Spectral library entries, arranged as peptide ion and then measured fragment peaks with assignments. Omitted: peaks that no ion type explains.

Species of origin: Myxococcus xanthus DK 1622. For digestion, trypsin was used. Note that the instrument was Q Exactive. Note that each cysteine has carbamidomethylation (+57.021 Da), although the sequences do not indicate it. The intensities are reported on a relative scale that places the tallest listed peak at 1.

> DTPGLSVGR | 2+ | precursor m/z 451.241
70.066	1.00 = immonium P
72.082	0.27 = immonium V
74.061	0.06 = immonium T
86.097	0.53 = immonium L/I
88.040	0.02 = a1
112.087	0.03 = immonium R-NH3
127.087	0.06 = int PG-CO
155.081	0.31 = int PG
158.093	0.03 = y1-NH3
171.113	0.03 = int GL
173.129	0.13 = int LS-CO
175.119	0.15 = y1
189.087	0.32 = a2
201.123	0.11 = int LS
217.082	0.12 = b2
232.141	0.04 = y2
258.144	0.03 = int GLS
268.166	0.07 = int PGL
331.208	0.06 = y3
343.203	0.78 = y7++
418.241	0.29 = y4
531.326	0.17 = y5
588.346	0.51 = y6
685.399	0.37 = y7
Confidence in the match: 99%

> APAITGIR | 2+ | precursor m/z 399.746
70.066	1.00 = immonium P
86.097	0.32 = immonium L/I
141.102	0.78 = a2
157.134	0.07 = int AI-CO
158.092	0.04 = y1-NH3
169.097	0.79 = b2
175.119	0.14 = y1
185.128	0.02 = int AI
212.140	0.02 = a3
240.134	0.21 = b3
271.177	0.02 = y2-NH3
282.181	0.07 = int PAI
328.199	0.02 = y3-NH3
343.198	0.02 = int AITG
345.224	0.10 = y3
355.223	0.02 = y7-H2O++
364.227	0.61 = y7++
429.249	0.03 = y4-NH3
446.272	0.47 = y4
559.357	0.47 = y5
630.393	0.71 = y6
727.446	0.08 = y7
Confidence in the match: 99%